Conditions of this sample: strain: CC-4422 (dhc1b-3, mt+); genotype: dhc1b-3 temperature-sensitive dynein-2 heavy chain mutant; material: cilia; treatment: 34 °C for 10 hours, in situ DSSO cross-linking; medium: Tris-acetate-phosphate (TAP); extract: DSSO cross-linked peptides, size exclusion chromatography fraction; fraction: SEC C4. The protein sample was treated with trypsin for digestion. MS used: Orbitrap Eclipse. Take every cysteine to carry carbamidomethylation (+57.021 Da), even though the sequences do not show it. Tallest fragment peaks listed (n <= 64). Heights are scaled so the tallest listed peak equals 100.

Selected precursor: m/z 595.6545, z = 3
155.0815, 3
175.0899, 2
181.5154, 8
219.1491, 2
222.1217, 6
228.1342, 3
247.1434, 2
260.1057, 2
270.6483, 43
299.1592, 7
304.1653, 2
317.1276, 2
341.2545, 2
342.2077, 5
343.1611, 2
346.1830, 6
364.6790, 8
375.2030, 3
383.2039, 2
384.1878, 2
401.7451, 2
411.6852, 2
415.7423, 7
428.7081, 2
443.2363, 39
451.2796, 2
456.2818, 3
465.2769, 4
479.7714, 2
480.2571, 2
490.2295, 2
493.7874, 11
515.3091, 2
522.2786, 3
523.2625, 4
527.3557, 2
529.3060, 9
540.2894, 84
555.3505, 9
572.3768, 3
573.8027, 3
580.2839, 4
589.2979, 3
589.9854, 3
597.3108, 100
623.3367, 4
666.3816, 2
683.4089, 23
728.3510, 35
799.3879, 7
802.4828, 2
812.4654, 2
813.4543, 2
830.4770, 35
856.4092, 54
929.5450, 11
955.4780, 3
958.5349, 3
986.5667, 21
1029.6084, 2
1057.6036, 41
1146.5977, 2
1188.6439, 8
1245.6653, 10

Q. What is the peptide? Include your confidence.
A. KLVDVQFVGAMGPPGGGR
Est. probability: 99%
Could also be: n/a

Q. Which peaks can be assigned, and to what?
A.
  346.1830 y4
  443.2363 y5
  222.1217 y5 2+
  540.2894 y6
  270.6483 y6 2+
  597.3108 y7
  299.1592 y7 2+
  728.3510 y8
  364.6790 y8 2+
  799.3879 y9
  856.4092 y10
  428.7081 y10 2+
  955.4780 y11
  341.2545 b3
  456.2818 b4
  555.3505 b5
  683.4089 b6
  342.2077 b6 2+
  830.4770 b7
  415.7423 b7 2+
  929.5450 b8
  465.2769 b8 2+
  986.5667 b9
  493.7874 b9 2+
  1057.6036 b10
  529.3060 b10 2+
  1188.6439 b11
  1245.6653 b12
  623.3367 b12 2+
  523.2625 y6-NH3
  580.2839 y7-NH3
  666.3816 b6-NH3
  812.4654 b7-H2O
  813.4543 b7-NH3
  527.3557 a5
  802.4828 a7
  1029.6084 a10
  155.0815 internal GP
  219.1491 internal FV-CO
  228.1342 internal VQ
  247.1434 internal FV
  260.1057 internal GAM
  304.1653 internal FVG
  317.1276 internal GAMG
  343.1611 internal DVQ
  375.2030 internal VQF
  490.2295 internal DVQF

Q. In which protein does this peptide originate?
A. Dynein axonemal heavy chain 7 (CHLRE_02g141606v5, A0A2K3E486), residues 2212 to 2229; the same sequence is also encoded elsewhere (other genes: 1).

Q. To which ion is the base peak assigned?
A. The peak at m/z 597.3108 is the ion y7, which here means the last 7 residues (GPPGGGR), charge 1+.